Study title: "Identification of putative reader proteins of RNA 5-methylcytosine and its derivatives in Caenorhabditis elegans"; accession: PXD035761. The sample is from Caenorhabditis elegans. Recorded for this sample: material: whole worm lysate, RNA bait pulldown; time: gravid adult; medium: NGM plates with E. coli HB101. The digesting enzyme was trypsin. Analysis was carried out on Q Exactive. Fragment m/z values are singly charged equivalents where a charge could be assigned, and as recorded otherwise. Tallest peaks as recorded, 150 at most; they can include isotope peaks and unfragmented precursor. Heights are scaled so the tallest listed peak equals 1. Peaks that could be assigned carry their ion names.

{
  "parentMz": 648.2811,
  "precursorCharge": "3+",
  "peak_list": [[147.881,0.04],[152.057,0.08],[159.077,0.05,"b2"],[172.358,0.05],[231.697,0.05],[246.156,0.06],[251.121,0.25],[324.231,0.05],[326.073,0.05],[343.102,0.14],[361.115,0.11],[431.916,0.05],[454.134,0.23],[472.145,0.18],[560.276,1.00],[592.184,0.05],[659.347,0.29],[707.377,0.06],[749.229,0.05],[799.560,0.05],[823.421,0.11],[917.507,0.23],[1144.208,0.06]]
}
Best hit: SATGEAWQDIM[+15.9949]LSC[+57.0215]SDR
Conf.: 0.60
Precursor neutral mass: 1941.821 Da